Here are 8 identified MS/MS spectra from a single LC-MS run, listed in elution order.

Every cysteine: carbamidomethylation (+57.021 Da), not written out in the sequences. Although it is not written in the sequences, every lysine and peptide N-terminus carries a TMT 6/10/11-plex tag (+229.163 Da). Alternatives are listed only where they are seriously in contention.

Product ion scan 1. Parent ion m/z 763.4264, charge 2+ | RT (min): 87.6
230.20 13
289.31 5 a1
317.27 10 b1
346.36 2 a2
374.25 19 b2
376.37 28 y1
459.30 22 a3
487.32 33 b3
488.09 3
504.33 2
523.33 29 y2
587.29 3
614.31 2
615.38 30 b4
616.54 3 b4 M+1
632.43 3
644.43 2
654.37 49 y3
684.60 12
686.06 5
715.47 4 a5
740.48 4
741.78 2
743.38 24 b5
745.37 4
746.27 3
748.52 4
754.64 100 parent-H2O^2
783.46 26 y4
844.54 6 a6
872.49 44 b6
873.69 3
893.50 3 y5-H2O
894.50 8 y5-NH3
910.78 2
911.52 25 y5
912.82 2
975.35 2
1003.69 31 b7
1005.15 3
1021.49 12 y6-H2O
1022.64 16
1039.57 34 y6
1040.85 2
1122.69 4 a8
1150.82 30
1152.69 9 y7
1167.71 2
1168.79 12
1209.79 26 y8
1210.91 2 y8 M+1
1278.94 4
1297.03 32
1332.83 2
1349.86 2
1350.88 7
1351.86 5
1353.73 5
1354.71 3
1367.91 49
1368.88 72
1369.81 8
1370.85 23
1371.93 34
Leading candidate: SGIQQEMFK
Match confidence: 99%
Cleavages seen: 8 of 8; Measured neutral mass: 1524.838 Da

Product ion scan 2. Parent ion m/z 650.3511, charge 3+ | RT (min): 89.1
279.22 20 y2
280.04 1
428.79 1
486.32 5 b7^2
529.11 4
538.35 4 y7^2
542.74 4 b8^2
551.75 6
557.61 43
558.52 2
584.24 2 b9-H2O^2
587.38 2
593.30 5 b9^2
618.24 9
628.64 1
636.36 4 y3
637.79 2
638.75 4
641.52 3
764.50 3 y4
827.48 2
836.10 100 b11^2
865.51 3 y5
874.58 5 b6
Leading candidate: EDGQTNPLTQKPY
Match confidence: 90%
Cleavages seen: 6 of 12; Measured neutral mass: 1948.031 Da

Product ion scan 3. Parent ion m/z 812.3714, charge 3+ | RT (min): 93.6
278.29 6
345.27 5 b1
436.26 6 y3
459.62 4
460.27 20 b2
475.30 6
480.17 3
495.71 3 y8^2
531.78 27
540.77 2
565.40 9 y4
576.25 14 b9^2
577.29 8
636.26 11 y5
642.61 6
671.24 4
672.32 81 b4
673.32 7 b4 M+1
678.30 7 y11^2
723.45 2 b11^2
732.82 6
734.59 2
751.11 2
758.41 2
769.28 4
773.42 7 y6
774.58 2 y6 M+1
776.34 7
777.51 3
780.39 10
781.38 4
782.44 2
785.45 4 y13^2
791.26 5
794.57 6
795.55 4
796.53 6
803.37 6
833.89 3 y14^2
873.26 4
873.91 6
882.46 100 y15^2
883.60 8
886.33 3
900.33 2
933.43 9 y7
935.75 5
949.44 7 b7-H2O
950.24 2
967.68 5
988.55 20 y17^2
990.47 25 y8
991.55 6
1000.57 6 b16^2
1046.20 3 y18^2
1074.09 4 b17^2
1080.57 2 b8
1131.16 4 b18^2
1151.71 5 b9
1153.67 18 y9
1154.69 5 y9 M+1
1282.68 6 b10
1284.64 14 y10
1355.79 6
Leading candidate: DDPDPPTLAMYGCHAEFNR
Match confidence: 99%
Cleavages seen: 16 of 18; Measured neutral mass: 2434.092 Da

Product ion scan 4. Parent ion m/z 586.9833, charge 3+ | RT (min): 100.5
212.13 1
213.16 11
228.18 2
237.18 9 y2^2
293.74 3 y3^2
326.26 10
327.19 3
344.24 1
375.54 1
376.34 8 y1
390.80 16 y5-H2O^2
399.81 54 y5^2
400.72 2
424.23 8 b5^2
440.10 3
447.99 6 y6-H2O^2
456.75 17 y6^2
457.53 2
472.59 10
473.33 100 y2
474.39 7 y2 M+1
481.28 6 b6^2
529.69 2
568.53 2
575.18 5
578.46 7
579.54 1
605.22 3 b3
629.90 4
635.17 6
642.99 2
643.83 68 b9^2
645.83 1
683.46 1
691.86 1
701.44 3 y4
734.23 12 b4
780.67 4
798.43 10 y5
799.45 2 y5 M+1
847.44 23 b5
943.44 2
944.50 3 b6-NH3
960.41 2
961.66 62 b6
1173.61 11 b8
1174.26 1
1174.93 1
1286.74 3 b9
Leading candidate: EMDEINPDLPK
Match confidence: 99%
Cleavages seen: 8 of 10; Measured neutral mass: 1757.928 Da

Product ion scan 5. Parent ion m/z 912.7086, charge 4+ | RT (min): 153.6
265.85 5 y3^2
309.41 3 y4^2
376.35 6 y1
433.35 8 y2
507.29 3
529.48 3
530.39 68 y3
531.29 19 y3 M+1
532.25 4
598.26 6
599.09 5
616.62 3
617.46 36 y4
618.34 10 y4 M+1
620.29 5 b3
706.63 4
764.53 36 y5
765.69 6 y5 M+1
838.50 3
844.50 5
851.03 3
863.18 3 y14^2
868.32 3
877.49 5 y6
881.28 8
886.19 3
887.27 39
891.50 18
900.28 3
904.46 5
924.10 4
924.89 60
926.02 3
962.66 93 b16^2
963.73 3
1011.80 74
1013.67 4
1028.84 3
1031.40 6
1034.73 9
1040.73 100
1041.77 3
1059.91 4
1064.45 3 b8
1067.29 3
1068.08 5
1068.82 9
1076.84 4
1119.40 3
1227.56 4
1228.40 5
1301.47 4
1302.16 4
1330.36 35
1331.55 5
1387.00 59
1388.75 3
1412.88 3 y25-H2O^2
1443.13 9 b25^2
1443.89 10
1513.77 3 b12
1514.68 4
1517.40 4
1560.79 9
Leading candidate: MCVGEGSNMGCTPEAIEVLQHAGLLFSPGK
Match confidence: 99%
Cleavages seen: 10 of 29; Measured neutral mass: 3646.805 Da

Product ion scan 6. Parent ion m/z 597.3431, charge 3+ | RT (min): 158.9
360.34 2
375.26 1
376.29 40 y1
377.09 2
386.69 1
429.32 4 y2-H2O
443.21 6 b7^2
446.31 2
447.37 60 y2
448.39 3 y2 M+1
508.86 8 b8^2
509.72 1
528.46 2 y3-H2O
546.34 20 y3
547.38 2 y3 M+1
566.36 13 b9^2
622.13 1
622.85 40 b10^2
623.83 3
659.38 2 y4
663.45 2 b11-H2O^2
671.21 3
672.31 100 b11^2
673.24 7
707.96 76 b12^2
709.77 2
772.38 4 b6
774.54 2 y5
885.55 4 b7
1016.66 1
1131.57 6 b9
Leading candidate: N(+0.98)GIEGALMDLVAK
Match confidence: 90%
Cleavages seen: 7 of 12; Measured neutral mass: 1789.007 Da

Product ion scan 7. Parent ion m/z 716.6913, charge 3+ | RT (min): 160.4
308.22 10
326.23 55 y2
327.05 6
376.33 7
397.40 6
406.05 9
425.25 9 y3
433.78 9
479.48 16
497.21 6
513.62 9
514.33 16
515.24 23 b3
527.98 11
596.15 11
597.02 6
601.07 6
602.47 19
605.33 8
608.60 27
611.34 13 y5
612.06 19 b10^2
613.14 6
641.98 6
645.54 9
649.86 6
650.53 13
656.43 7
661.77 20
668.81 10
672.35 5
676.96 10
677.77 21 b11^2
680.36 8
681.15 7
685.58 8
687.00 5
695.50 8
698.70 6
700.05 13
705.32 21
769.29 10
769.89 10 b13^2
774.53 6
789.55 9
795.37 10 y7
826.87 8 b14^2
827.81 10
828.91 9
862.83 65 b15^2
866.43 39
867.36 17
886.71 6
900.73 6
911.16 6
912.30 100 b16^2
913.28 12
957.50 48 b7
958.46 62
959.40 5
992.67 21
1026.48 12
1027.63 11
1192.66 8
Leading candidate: ITAPSEEPPAMAIDAVCF
Match confidence: 90%
Cleavages seen: 8 of 17; Measured neutral mass: 2147.052 Da

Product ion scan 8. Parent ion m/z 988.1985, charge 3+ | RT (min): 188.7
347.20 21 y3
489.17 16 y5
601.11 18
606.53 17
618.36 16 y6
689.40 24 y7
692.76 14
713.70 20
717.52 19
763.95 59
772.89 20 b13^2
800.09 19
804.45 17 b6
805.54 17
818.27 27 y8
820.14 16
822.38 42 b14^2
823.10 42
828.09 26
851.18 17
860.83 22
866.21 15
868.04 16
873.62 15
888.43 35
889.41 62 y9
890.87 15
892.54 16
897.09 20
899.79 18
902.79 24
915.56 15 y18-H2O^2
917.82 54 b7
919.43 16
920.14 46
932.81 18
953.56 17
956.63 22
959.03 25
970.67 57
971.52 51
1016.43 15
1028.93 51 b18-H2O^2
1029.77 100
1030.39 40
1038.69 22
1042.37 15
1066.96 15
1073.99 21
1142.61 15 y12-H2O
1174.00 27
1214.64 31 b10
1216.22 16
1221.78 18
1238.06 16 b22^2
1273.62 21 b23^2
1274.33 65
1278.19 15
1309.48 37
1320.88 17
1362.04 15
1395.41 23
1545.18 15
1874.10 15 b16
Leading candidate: VLAAYGIPTVETVVCATVAEAQ(+0.98)AAATR
Match confidence: 90%
Cleavages seen: 13 of 26; Measured neutral mass: 2961.574 Da

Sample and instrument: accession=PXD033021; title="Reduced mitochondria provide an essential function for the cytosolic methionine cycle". Biological source: Paratrimastix pyriformis. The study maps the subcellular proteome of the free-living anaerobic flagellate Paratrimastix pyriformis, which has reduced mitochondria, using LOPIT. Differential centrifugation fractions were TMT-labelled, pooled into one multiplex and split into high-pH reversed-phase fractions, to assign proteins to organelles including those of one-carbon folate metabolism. Experimental condition: material: cells; tmt channels: differential centrifugation subcellular fractions (LOPIT). The digestion used trypsin. How were the spectra acquired? On Orbitrap Fusion, using CID. MS2 resolution: low (0.5 m/z tolerance).